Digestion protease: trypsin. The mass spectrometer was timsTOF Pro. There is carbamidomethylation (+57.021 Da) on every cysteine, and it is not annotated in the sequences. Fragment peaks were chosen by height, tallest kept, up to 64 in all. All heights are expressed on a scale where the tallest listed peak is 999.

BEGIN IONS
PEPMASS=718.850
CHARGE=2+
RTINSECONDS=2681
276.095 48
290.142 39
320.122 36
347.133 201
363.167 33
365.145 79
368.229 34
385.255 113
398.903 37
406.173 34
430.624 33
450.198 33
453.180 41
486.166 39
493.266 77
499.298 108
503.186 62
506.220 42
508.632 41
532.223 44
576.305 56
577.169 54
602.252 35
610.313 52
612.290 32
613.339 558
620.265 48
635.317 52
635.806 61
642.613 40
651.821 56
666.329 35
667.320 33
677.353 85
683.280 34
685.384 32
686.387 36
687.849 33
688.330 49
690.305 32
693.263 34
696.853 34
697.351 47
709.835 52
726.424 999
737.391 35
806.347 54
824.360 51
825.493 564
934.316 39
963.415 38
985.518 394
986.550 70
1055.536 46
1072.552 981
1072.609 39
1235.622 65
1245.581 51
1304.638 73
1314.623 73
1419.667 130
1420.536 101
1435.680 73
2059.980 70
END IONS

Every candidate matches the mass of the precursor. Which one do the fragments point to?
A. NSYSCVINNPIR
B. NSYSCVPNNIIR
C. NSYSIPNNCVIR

Answer: A (NSYSCVINNPIR). How many b and y ions does each candidate match? 11 for A, 7 for B and 5 for C.

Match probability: 95%
Peak labels: 385.255 is y3, 499.298 is y4, 613.339 is y5, 726.424 is y6, 825.493 is y7, 985.518 is y8, 493.266 is y8++, 1072.552 is y9, 1235.622 is y10, 365.145 is b3, 824.360 is b7, 368.229 is y3-NH3, 1055.536 is y9-NH3, 1304.638 is y11-H2O, 347.133 is b3-H2O, 693.263 is b6-H2O, 806.347 is b7-H2O